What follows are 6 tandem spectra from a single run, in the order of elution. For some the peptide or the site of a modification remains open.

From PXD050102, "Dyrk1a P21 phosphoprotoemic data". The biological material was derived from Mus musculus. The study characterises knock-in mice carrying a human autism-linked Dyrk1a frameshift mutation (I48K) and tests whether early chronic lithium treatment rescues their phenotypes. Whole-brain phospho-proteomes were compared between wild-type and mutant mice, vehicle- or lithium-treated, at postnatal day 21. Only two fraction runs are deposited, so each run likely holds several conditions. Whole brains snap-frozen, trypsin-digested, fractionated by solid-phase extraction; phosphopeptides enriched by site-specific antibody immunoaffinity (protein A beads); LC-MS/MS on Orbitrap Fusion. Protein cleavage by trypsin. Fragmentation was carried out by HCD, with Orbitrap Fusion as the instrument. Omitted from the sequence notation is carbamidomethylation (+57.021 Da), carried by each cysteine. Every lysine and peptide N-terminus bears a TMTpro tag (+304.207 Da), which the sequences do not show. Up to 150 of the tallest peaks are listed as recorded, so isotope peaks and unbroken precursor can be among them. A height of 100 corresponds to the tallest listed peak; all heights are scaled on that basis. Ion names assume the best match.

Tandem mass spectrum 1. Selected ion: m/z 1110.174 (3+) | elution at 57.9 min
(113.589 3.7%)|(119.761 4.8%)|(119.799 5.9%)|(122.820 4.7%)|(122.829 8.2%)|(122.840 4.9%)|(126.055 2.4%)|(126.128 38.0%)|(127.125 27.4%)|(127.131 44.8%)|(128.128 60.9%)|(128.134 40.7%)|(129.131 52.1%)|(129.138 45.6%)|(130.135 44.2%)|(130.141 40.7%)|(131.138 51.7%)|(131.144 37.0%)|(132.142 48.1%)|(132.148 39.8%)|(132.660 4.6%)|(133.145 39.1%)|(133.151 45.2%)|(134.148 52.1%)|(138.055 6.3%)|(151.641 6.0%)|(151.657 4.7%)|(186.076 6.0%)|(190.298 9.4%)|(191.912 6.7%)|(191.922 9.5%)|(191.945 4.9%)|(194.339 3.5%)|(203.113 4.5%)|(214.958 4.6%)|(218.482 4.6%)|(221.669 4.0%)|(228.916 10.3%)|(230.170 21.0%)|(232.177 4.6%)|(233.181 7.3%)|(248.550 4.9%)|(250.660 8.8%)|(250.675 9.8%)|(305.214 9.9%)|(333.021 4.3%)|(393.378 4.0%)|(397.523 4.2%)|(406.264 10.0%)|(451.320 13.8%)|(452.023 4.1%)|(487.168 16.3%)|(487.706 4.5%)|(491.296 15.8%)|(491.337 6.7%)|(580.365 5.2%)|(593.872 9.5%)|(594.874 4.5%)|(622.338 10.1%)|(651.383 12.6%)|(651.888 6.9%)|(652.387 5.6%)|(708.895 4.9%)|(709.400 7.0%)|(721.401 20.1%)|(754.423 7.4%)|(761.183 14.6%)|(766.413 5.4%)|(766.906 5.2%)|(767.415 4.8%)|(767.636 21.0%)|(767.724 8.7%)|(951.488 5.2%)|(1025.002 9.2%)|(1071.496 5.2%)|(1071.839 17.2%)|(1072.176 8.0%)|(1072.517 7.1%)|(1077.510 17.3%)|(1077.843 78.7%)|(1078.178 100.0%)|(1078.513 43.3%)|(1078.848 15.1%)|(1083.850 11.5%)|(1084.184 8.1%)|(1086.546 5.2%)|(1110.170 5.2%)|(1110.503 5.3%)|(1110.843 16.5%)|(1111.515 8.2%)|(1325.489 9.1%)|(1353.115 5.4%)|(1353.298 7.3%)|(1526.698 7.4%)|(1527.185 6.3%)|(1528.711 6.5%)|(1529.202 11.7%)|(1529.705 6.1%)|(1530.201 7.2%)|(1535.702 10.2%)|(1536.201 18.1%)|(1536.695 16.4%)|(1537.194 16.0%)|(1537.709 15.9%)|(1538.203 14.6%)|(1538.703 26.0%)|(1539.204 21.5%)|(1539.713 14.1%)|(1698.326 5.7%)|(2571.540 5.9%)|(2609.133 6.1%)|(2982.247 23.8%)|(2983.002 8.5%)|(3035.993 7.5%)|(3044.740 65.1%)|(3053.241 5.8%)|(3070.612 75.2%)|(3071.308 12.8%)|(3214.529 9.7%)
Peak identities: 451.320 = y1 +K; 580.365 = y2 +E; 754.423 = y4 +SS; 593.872 = y5²⁺ +K; 651.383 = y6²⁺ +D; 708.895 = y7²⁺ +D; 766.413 = y8²⁺ +D; 406.264 = b1 +T; 622.338 = b3 +SE; 721.401 = b4 +V; 1077.510 = parent-H3PO4³⁺; 1110.170 = parent³⁺; 305.214 = tag ion; 126.128 = reporter; 127.125 = reporter; 127.131 = reporter; 128.128 = reporter; 128.134 = reporter; 129.131 = reporter; 129.138 = reporter; 130.135 = reporter; 130.141 = reporter; 131.138 = reporter; 131.144 = reporter; 132.142 = reporter; 132.148 = reporter; 133.145 = reporter; 133.151 = reporter; 134.148 = reporter; 651.888 = y6²⁺ iso1; 652.387 = y6²⁺ iso2; 709.400 = y7²⁺ iso1; 1110.503 = parent³⁺ iso1; 1110.843 = parent³⁺ iso2
Top candidate: TSEVYS[+79.9663]DDEEEEDDDKSSEK (prob. 0.50); else TSEVY[+79.9663]SDDEEEEDDDKSSEK (prob. 0.40)
From protein: RNA polymerase-associated protein RTF1 homolog (Rtf1, A2AQ19)
Organism: Mus musculus

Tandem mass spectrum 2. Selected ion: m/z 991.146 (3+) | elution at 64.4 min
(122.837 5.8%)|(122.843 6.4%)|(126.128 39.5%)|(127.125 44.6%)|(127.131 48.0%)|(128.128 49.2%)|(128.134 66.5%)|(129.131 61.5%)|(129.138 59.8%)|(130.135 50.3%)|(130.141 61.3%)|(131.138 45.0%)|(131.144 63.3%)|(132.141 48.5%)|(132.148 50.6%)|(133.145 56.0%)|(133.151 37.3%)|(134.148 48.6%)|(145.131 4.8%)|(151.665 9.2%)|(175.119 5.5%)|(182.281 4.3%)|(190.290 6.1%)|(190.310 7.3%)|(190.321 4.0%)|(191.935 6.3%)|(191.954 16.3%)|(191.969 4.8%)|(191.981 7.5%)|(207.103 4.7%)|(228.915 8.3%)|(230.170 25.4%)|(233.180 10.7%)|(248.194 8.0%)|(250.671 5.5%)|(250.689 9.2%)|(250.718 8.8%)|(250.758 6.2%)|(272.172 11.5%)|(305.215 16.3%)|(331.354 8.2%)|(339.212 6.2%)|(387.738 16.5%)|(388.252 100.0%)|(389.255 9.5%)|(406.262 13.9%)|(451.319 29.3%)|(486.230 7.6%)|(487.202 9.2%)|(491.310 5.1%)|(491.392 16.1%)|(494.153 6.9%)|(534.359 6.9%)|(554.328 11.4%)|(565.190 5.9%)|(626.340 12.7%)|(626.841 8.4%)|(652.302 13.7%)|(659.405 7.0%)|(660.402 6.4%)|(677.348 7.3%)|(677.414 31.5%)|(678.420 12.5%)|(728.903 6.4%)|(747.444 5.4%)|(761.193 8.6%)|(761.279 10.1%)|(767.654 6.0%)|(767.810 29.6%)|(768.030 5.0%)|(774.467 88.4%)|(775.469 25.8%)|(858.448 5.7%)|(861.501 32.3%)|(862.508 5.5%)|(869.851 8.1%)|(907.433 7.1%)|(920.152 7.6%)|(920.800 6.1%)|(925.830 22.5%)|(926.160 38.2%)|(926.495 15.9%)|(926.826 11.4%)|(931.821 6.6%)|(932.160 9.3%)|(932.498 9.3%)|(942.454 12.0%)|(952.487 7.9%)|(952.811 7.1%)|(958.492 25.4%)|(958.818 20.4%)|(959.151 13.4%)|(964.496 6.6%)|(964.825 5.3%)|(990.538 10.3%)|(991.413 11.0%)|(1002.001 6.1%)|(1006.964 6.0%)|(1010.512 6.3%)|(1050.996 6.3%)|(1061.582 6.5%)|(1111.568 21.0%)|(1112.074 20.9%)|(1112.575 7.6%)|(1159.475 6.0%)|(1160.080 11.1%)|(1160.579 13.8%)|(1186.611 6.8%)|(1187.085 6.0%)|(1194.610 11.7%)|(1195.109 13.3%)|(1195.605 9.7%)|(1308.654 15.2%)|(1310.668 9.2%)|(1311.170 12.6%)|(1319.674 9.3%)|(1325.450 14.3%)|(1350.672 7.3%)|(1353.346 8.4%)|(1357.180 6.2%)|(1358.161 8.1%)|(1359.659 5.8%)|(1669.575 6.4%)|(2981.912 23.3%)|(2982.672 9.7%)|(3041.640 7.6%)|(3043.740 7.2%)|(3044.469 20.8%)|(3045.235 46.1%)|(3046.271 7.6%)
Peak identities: 451.319 = y1 +K; 677.414 = y3 +PE; 339.212 = y3²⁺; 774.467 = y4 +P; 387.738 = y4²⁺; 861.501 = y5 +S; 1061.582 = y7 +AE; 1319.674 = y9 +EE; 1111.568 = y14²⁺; 486.230 = b1 +T[+79.9663]; 659.405 = y3-H2O; 1194.610 = y16-H3PO4²⁺; 652.302 = b3-H3PO4; 942.454 = b11-H3PO4²⁺; 1006.964 = b12-H3PO4²⁺; 958.492 = parent-H3PO4³⁺; 305.215 = tag ion; 126.128 = reporter; 127.125 = reporter; 127.131 = reporter; 128.128 = reporter; 128.134 = reporter; 129.131 = reporter; 129.138 = reporter; 130.135 = reporter; 130.141 = reporter; 131.138 = reporter; 131.144 = reporter; 132.141 = reporter; 132.148 = reporter; 133.145 = reporter; 133.151 = reporter; 134.148 = reporter; 678.420 = y3 iso1; 775.469 = y4 iso1; 862.508 = y5 iso1; 958.818 = parent-H3PO4³⁺ iso1; 959.151 = parent-H3PO4³⁺ iso2; 1112.074 = y14²⁺ iso1; 1112.575 = y14²⁺ iso2; 1195.109 = y16-H3PO4²⁺ iso1; 1195.605 = y16-H3PO4²⁺ iso2
Top candidate: T[+79.9663]PS[+79.9663]PKEEDEEAESPPEK (prob. 0.99)
Elemental formula: C103[13C]21H200N22[15N]6O50P2
Backbone bonds with an ion: 8 of 16
From protein: Nuclear ubiquitous casein and cyclin-dependent kinase substrate 1 (Nucks1, Q80XU3)
Organism: Mus musculus

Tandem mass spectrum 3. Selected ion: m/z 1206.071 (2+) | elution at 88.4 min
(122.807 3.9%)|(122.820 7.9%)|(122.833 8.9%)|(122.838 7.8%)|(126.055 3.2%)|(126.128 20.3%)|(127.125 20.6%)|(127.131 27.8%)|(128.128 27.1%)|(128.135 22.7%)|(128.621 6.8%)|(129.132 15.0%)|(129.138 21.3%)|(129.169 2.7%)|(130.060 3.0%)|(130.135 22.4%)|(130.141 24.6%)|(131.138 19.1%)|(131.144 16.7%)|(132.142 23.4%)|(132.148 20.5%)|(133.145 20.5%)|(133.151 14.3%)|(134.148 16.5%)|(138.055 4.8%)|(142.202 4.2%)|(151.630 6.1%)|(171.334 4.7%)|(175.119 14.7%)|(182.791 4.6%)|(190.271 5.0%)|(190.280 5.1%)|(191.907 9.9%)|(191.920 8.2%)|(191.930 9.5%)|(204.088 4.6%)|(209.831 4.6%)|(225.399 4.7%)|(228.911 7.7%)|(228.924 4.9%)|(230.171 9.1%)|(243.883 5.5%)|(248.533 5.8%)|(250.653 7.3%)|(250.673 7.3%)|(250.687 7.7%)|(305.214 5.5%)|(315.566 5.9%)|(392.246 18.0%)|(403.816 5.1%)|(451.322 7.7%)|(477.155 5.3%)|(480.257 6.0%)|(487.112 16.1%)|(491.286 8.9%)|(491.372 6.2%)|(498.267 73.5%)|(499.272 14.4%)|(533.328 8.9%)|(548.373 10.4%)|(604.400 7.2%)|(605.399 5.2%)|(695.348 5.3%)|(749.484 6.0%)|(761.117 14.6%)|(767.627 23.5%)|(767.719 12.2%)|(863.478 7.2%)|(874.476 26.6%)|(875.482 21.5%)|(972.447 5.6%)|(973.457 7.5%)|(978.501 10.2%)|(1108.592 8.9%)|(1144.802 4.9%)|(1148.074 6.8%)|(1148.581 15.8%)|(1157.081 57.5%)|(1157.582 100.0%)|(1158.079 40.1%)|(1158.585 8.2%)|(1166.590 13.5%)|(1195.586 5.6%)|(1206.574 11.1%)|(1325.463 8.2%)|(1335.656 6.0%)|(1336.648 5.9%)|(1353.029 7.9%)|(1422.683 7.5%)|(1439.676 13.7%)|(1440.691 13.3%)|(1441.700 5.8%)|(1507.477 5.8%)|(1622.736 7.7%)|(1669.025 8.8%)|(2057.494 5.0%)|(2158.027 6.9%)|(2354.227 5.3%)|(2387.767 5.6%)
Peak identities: 175.119 = y1 +R; 498.267 = y4 +PPE; 972.447 = y8; 392.246 = b1 +S; 604.400 = b3 +VL; 863.478 = b6 +SGD; 978.501 = b7 +D; 1166.590 = b9 +ST; 1439.676 = b12 +GSE; 480.257 = y4-H2O; 874.476 = y8-H3PO4; 1335.656 = y13-H3PO4; 1622.736 = y16-H3PO4; 1148.581 = b9-H2O; 1157.081 = parent-H3PO4²⁺; 305.214 = tag ion; 126.128 = reporter; 127.125 = reporter; 127.131 = reporter; 128.128 = reporter; 128.135 = reporter; 129.132 = reporter; 129.138 = reporter; 130.135 = reporter; 130.141 = reporter; 131.138 = reporter; 131.144 = reporter; 132.142 = reporter; 132.148 = reporter; 133.145 = reporter; 133.151 = reporter; 134.148 = reporter; 499.272 = y4 iso1; 605.399 = b3 iso1; 875.482 = y8-H3PO4 iso1; 1157.582 = parent-H3PO4²⁺ iso1; 1158.079 = parent-H3PO4²⁺ iso2; 1158.585 = parent-H3PO4²⁺ iso3; 1336.648 = y13-H3PO4 iso1; 1440.691 = b12 iso1; 1441.700 = b12 iso2
Top candidate: SVLSGDDSTGSEPPLS[+79.9663]PPER (prob. 0.90)
Elemental formula: C92[13C]7H161N24[15N]2O41P
Backbone bonds with an ion: 8 of 19
From protein: Voltage-gated potassium channel KCNC2 (Kcnc2, Q14B80)
Organism: Mus musculus

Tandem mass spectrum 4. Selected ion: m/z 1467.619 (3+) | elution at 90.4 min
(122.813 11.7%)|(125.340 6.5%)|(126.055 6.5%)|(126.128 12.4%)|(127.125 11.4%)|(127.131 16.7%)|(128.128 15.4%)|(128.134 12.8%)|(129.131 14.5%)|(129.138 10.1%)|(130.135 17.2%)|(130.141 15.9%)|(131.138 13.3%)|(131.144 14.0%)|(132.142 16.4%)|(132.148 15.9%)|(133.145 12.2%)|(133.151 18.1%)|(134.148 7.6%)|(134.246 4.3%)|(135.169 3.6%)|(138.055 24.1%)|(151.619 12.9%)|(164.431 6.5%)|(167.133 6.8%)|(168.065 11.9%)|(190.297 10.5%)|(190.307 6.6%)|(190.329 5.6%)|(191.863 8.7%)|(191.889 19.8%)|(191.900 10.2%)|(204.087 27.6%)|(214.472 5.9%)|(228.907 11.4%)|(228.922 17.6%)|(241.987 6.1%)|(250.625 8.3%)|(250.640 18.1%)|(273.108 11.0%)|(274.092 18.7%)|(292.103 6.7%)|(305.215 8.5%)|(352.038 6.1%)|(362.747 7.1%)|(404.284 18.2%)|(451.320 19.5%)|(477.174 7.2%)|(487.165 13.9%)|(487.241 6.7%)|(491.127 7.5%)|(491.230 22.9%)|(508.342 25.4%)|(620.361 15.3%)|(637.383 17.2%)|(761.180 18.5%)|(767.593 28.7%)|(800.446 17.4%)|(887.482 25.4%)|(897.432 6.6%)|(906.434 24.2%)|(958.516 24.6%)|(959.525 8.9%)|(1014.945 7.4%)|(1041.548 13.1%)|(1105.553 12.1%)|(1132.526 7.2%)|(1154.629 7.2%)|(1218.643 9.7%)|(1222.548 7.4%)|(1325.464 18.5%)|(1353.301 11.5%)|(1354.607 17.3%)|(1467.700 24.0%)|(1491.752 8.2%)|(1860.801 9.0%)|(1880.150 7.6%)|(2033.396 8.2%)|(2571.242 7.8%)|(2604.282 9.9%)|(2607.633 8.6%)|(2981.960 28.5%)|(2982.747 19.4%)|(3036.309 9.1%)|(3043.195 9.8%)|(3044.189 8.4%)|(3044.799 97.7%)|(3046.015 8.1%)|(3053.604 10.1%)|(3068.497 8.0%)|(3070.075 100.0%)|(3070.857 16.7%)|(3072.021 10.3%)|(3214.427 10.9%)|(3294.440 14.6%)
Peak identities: 451.320 = y1 +K; 508.342 = y2 +G; 637.383 = y3 +E; 800.446 = y4 +Y; 887.482 = y5 +S; 958.516 = y6 +A; 1105.553 = y7 +M[+15.9949]; 1218.643 = y8 +L; 404.284 = b1 +V; 620.361 = b3 +TD; 1041.548 = y7-CH4SO; 906.434 = b6-H3PO4; 1132.526 = b8-H3PO4; 1860.801 = b15-H3PO4; 305.215 = tag ion; 126.128 = reporter; 127.125 = reporter; 127.131 = reporter; 128.128 = reporter; 128.134 = reporter; 129.131 = reporter; 129.138 = reporter; 130.135 = reporter; 130.141 = reporter; 131.138 = reporter; 131.144 = reporter; 132.142 = reporter; 132.148 = reporter; 133.145 = reporter; 133.151 = reporter; 134.148 = reporter; 959.525 = y6 iso1
Top candidate: VTDCGS[+79.9663]PEDSGPQDEPSYCNSEDSGQLM[+15.9949]ASYEGK (prob. 0.85); else other (prob. 0.15)
Elemental formula: C164[13C]14H273N42[15N]4O75PS3
Backbone bonds with an ion: 10 of 33
From protein: Non-lysosomal glucosylceramidase (Gba2, Q69ZF3)
Organism: Mus musculus

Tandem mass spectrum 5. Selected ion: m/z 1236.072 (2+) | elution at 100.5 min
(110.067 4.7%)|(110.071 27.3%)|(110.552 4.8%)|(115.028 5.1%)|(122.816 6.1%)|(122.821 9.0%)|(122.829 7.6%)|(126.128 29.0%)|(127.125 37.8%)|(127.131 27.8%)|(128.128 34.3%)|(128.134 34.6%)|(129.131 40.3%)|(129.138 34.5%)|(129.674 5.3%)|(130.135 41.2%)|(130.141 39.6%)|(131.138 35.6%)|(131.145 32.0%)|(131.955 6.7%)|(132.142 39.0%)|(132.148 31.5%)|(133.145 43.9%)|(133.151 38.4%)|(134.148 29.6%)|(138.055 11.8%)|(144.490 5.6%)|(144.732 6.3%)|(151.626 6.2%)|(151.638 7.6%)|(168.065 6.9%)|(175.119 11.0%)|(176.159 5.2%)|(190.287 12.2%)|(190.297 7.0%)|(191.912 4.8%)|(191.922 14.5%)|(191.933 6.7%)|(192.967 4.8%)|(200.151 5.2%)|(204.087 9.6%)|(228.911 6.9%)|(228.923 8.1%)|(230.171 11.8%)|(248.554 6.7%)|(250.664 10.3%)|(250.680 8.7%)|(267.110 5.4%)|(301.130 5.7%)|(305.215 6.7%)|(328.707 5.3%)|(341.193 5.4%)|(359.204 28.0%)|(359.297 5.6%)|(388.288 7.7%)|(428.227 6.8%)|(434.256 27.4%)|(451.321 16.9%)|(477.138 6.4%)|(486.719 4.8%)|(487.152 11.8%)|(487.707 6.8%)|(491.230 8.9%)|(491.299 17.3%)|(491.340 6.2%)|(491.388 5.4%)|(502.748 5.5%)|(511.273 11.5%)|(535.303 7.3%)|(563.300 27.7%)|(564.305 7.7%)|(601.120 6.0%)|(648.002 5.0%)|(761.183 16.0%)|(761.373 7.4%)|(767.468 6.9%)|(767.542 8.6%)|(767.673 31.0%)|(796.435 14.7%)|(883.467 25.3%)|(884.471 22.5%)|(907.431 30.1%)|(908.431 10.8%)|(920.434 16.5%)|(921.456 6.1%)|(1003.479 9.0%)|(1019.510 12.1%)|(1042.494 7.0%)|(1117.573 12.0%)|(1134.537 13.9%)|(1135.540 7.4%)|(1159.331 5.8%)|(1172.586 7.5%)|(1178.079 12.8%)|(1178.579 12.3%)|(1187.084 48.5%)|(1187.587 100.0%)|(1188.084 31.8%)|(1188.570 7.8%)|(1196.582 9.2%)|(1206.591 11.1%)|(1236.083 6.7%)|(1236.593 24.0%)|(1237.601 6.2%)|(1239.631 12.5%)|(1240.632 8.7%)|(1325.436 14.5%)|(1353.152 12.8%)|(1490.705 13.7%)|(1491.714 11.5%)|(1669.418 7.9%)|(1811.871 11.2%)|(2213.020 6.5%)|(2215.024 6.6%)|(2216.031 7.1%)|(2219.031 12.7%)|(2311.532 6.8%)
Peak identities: 175.119 = y1 +R; 359.204 = y3 +PS; 491.230 = y9²⁺; 434.256 = b1 +E; 563.300 = b2 +E; 920.434 = b5 +PME; 1019.510 = b6 +V; 1134.537 = b7 +D; 1490.705 = b10 +IQD; 341.193 = y3-H2O; 428.227 = y4-H3PO4; 796.435 = y8-H3PO4; 883.467 = y9-H3PO4; 1239.631 = y12-H3PO4; 535.303 = a2; 1187.084 = parent-H3PO4²⁺; 305.215 = tag ion; 126.128 = reporter; 127.125 = reporter; 127.131 = reporter; 128.128 = reporter; 128.134 = reporter; 129.131 = reporter; 129.138 = reporter; 130.135 = reporter; 130.141 = reporter; 131.138 = reporter; 131.145 = reporter; 132.142 = reporter; 132.148 = reporter; 133.145 = reporter; 133.151 = reporter; 134.148 = reporter; 564.305 = b2 iso1; 884.471 = y9-H3PO4 iso1; 1135.540 = b7 iso1; 1187.587 = parent-H3PO4²⁺ iso1; 1188.084 = parent-H3PO4²⁺ iso2; 1240.632 = y12-H3PO4 iso1; 1491.714 = b10 iso1
Top candidate: EEPMEVDIQDSPASIS[+79.9663]PSR (prob. 0.95)
Elemental formula: C94[13C]7H165N24[15N]2O41PS
Backbone bonds with an ion: 8 of 18

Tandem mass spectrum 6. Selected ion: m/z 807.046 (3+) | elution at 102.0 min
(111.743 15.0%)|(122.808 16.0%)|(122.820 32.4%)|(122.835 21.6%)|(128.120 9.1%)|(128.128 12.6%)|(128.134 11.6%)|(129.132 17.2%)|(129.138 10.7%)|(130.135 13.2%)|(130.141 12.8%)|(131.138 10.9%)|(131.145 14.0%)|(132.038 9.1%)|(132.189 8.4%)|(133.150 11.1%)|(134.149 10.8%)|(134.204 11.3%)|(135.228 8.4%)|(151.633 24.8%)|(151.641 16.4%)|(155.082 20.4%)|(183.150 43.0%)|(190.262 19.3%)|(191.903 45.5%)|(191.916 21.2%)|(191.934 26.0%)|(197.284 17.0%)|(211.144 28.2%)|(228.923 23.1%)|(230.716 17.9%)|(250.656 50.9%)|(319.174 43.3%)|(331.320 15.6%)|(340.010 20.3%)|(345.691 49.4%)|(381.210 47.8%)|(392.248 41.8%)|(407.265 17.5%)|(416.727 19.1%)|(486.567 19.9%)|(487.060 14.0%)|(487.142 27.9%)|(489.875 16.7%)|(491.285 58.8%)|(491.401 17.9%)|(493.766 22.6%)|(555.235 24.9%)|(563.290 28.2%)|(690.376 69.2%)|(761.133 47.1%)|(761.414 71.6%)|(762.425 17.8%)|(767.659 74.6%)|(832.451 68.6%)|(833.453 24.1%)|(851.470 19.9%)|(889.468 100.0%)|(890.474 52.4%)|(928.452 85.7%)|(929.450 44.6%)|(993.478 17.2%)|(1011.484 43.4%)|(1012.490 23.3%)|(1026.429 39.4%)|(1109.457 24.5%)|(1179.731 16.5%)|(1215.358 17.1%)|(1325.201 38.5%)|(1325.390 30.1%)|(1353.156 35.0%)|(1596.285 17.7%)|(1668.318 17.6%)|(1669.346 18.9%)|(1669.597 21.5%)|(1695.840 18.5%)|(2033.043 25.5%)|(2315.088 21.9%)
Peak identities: 319.174 = y3 +GSR; 1026.429 = y9; 392.248 = b1 +S; 690.376 = b5; 761.414 = b6 +A; 832.451 = b7 +A; 889.468 = b8 +G; 928.452 = y9-H3PO4; 1109.457 = y10-H3PO4; 555.235 = y10-H3PO4²⁺; 128.128 = reporter; 128.134 = reporter; 129.132 = reporter; 129.138 = reporter; 130.135 = reporter; 130.141 = reporter; 131.138 = reporter; 131.145 = reporter; 133.150 = reporter; 134.149 = reporter; 833.453 = b7 iso1; 890.474 = b8 iso1; 929.450 = y9-H3PO4 iso1
Top candidate: SPSGGAAGPLLT[+79.9663]PSQS[+79.9663]LDGSR (prob. 0.65); else SPSGGAAGPLLT[+79.9663]PS[+79.9663]QSLDGSR (prob. 0.25)
From protein: BTB/POZ domain-containing protein KCTD12 (Kctd12, Q6WVG3)
Organism: Mus musculus